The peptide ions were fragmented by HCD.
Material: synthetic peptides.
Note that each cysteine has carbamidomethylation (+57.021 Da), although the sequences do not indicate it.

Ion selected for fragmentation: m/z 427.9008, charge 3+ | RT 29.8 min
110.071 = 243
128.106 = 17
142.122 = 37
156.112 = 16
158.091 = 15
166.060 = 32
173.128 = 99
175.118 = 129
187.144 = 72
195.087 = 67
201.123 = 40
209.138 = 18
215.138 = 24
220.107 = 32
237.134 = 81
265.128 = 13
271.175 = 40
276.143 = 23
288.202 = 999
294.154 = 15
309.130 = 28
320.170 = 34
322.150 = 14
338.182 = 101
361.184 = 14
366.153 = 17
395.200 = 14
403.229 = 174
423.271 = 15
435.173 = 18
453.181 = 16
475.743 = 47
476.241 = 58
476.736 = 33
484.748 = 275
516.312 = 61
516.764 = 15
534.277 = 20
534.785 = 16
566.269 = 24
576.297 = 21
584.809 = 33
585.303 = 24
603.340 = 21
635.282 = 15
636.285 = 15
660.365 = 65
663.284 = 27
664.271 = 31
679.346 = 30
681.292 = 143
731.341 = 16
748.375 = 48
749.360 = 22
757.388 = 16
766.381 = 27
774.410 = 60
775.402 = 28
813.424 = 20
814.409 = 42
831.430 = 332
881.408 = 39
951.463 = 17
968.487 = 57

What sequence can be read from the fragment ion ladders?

The neutral mass is 1280.681 Da for the 3+ precursor at m/z 427.9008.

Stepping through the y ions from the C-terminus, beginning from water plus a proton (19.018):
y1 175.118: +156.100 = R
y2 288.202: +113.084 = L/I
y3 403.229: +115.027 = D
y4 516.312: +113.083 = L/I
y5 603.340: +87.028 = S
y6 660.365: +57.025 = G
y7 774.410: +114.045 = N
y8 831.430: +57.020 = G
y9 968.487: +137.057 = H
From: last y ion; to: whole peptide (MH+); difference: 313.20 = a gap of unknown composition

b series, read from the N-terminus, beginning at a proton (1.007):
b2 215.138: +214.131 = a gap that fits L/I + T (order open)
b(n) 679.346: +464.208 = a gap of unknown composition
b(n) 766.381: +87.035 = S

The complement of y 968.487 lies 99.07 from b 215.138: V

The steps fix <214.131>VHGNGSLDLR, where a mass stands for residues that they leave open. L stands for leucine or isoleucine, which have the same mass.

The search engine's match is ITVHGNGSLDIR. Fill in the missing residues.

- IT: calculated 214.132, observed 214.131
The peptide's calculated mass is 1280.684 Da.

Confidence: confident, 99%
Peak assignments: y1+ at 175.118, y2+ at 288.202, y3+ at 403.229, y4+ at 516.312, y5+ at 603.340, y6+ at 660.365, y7+ at 774.410, y8+ at 831.430, y9+ at 968.487, y9++ at 484.748, y10++ at 534.277, y11++ at 584.809, b2+ at 215.138, b7+ at 679.346, b8+ at 766.381, y1-NH3+ at 158.091, y2-NH3+ at 271.175, y7-NH3+ at 757.388, y8-H2O+ at 813.424, y8-NH3+ at 814.409, y9-NH3+ at 951.463, y9-H2O++ at 475.743, y11-NH3++ at 576.297, b8-H2O+ at 748.375, b8-NH3+ at 749.360, a2+ at 187.144, int TV-CO at 173.128, int HG at 195.087, int TV at 201.123, int VH-CO at 209.138, int VH at 237.134, int VHG at 294.154, int HGN at 309.130, int TVH-H2O at 320.170, int TVH at 338.182, int HGNG at 366.153, int TVHG at 395.200, imm(H) at 110.071